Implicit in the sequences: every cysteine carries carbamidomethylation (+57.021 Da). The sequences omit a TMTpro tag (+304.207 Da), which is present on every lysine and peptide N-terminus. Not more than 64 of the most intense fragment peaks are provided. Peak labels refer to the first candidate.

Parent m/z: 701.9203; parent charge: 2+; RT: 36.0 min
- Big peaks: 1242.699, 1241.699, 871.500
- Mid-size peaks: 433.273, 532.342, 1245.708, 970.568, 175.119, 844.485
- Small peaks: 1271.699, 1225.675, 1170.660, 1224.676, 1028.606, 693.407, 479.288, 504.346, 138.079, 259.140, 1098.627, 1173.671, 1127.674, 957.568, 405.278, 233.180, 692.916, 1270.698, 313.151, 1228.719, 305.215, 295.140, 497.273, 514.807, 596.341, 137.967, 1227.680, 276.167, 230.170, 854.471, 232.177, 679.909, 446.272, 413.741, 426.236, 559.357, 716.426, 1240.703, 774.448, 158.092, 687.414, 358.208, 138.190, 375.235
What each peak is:
- 175.119: y1
- 276.167: y2
- 375.235: y3
- 446.272: y4
- 559.357: y5
- 687.414: y6
- 774.448: y7
- 871.500: y8
- 970.568: y9
- 433.273: b1
- 532.342: b2
- 716.426: b4
- 844.485: b5
- 957.568: b6
- 1028.606: b7
- 1127.674: b8
- 1228.719: b9
- 158.092: y1-NH3
- 259.140: y2-NH3
- 358.208: y3-NH3
- 854.471: y8-NH3
- 405.278: a1
- 504.346: a2
- 692.916: precursor-H2O(2+)
- 693.407: precursor-NH3(2+)
- 295.140: internal PSQ-H2O
- 313.151: internal PSQ
- 426.236: internal PSQI
- 497.273: internal PSQIA
- 596.341: internal PSQIAV
- 305.215: intact tag
Candidate sequences:
#1 QVPSQIAVTR (0.99)
Modified residues: only the fixed ones; Monoisotopic mass: 1401.8265 Da; Precursor error: -0.3 ppm; Share of listed intensity explained: 43%; Backbone bonds with an ion: 9 of 9; Protein match: Leucine-rich PPR motif-containing protein, mitochondrial (Lrpprc, Q6PB66); Taxon: Mus musculus; Residues whose order the peaks leave open: none

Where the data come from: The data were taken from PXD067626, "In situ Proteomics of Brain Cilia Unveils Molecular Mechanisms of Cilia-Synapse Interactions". Taxonomy: Mus musculus. enzyme=trypsin. Fragmented using HCD.